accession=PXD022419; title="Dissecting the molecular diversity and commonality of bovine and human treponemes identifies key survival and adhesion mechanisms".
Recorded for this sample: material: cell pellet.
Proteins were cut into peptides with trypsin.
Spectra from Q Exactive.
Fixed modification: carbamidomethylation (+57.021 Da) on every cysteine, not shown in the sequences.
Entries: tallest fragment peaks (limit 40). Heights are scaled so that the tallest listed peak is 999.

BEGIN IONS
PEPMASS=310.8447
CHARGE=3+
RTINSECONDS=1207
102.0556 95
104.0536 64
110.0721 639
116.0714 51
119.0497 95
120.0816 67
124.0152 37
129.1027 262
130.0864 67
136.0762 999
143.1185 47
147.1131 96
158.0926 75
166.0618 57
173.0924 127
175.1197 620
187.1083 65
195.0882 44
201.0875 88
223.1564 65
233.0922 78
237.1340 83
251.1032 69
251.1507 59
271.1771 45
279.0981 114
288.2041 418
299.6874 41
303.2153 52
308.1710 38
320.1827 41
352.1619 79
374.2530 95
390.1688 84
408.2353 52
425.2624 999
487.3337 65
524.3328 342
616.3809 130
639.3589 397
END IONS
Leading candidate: KYDVHIR (confidence 99%)
Mods: none
Formula: C42H67N13O11
Precursor mass error: +4.3 ppm
Explained intensity: 75%
Bond coverage: 5 of 6
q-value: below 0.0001
Source protein: N-acetyltransferase domain-containing protein (HMPREF9195_02024, A0AA87NPA0)
Position in protein: 24-30
Residues whose order the peaks leave open: K1-Y2
Fragment assignments: 175.1197: y1, 288.2041: y2, 425.2624: y3, 524.3328: y4, 639.3589: y5, 320.1827: y5++, 158.0926: y1-NH3, 271.1771: y2-NH3, 408.2353: y3-NH3, 390.1688: b3-NH3, 223.1564: internal HI-CO, 237.1340: internal VH, 251.1032: internal YD-CO, 251.1507: internal HI, 279.0981: internal YD, 352.1619: internal DVH, 110.0721: imm H, 136.0762: imm Y